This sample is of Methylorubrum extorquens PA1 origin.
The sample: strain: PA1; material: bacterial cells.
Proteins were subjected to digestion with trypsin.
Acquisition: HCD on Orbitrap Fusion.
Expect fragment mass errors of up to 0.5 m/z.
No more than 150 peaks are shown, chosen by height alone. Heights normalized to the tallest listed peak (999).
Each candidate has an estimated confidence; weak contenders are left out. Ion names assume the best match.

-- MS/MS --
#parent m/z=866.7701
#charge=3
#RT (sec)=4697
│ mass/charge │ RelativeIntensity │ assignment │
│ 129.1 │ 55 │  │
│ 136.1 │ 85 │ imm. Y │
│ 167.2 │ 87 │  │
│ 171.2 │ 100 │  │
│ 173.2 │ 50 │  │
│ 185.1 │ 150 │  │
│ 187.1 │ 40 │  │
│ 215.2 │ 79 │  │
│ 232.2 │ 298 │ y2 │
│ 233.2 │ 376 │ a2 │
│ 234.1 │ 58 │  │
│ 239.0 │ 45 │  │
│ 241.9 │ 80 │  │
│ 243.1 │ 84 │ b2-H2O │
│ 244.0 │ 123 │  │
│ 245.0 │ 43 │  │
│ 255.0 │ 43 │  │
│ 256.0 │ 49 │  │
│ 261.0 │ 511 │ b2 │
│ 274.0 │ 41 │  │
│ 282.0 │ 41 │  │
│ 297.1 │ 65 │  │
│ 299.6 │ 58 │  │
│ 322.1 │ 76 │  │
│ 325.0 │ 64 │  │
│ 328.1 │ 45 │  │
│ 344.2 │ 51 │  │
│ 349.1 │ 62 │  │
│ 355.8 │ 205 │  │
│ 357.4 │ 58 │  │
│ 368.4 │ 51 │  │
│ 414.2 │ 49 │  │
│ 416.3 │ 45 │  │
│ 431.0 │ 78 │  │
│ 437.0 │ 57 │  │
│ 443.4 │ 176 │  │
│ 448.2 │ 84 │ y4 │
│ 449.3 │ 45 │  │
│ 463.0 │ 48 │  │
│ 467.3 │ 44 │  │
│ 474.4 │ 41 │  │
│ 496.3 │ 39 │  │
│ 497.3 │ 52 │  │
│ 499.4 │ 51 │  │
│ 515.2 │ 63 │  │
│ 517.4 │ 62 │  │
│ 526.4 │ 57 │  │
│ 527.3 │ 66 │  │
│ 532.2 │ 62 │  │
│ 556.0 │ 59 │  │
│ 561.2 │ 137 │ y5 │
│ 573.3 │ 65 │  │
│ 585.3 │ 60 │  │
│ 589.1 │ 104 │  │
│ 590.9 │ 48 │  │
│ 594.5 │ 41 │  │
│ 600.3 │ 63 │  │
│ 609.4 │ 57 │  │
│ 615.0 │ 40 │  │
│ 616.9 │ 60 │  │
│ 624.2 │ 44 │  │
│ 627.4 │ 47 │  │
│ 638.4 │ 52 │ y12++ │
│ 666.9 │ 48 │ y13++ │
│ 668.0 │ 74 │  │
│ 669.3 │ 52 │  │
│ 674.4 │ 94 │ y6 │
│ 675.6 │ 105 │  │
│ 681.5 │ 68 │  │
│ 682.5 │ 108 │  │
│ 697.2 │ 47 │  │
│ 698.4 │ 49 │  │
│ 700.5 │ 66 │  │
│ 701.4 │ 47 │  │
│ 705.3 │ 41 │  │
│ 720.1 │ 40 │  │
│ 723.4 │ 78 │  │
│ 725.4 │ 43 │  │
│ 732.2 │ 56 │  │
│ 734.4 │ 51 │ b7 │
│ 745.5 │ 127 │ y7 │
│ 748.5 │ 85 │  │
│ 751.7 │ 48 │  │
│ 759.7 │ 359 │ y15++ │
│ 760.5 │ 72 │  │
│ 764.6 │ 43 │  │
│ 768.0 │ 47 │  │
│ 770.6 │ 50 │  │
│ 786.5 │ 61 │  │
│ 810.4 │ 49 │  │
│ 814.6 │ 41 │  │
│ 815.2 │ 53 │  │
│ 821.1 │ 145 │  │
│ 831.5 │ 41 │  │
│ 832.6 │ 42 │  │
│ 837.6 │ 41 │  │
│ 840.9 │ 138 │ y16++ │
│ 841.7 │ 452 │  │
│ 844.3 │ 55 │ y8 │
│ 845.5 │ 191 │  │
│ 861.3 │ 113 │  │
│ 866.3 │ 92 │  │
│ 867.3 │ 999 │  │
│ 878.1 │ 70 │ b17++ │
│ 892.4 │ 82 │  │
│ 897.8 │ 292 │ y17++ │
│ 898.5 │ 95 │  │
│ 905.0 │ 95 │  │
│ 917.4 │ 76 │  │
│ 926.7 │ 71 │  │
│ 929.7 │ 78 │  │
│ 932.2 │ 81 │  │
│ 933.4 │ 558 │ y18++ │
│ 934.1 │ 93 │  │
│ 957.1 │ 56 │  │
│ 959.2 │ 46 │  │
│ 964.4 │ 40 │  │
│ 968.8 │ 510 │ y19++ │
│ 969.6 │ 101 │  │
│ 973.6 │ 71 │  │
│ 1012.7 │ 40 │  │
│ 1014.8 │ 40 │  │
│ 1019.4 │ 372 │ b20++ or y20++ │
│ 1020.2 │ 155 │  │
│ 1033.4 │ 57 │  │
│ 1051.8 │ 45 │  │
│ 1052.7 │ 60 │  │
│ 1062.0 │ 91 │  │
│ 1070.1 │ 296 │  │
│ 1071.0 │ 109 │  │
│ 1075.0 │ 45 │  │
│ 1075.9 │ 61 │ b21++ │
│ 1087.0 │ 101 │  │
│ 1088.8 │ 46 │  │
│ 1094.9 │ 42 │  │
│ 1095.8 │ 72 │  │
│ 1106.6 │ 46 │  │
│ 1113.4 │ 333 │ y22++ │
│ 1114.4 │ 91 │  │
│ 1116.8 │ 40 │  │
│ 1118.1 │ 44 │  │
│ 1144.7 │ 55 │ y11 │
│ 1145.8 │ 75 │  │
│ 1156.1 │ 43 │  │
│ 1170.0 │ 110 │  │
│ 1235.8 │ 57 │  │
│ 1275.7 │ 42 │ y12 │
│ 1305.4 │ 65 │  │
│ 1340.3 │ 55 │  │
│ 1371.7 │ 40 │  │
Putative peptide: EMLSTTAALYGQGMGDKVALITDGR 99%
PTMs: none
Elemental formula: C110H184N30O38S2
Calculated mass: 2597.2829 Da
Error: +2.1 ppm
Share of listed intensity explained: 33%
Source protein: Dihydroxy-acid dehydratase (ilvD, A0A1P8QVI2)
Location: 453-477
Neutral mass: 2597.288 Da
Stretches of unproven order: E1-M2, S4-T6, G11-Q12, G15-K17, T22-D23, G24-R25